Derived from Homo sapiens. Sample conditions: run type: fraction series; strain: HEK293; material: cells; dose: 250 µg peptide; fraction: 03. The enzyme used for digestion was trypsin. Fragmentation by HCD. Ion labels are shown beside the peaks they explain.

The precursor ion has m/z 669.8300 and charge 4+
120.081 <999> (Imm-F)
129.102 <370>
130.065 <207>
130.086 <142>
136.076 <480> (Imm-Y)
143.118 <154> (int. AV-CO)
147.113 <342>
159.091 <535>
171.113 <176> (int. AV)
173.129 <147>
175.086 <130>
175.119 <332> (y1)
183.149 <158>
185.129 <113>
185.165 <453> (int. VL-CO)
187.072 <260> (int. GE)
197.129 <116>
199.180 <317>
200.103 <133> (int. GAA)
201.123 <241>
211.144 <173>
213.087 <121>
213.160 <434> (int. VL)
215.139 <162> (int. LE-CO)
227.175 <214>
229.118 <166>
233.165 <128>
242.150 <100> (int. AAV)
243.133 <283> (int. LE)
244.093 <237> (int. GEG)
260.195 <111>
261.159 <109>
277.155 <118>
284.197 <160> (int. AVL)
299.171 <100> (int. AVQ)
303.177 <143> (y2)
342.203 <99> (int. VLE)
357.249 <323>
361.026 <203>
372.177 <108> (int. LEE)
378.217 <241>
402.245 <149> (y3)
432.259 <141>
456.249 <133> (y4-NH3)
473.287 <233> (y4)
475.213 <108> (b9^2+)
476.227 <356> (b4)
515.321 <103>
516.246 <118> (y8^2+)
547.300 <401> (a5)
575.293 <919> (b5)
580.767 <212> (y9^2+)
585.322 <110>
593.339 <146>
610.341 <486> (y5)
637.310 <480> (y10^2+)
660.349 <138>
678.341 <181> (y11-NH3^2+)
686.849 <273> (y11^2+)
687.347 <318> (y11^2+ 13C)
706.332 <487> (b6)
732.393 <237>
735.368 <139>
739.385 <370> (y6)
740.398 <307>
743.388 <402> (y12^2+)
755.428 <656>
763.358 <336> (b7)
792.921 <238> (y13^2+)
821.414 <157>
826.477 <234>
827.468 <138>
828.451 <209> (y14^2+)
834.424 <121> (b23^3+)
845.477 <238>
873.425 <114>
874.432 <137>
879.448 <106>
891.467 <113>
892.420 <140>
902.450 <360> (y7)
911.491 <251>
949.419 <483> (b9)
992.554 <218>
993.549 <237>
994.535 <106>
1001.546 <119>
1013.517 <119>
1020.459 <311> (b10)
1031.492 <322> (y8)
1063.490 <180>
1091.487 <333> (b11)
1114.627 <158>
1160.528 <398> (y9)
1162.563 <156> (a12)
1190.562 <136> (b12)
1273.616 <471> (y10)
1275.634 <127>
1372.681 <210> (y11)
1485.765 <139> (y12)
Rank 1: RDGFVMGEGAAVLVLEEYEHAVQR with an M+1 precursor (confidence 90%)
Theoretical neutral mass: 2674.3173 Da; Intensity explained: 60%; Protein's organism: Homo sapiens; Observed mass: 2675.291 Da (M+1 peak); Stretches of unproven order: R1-F4, E8-G9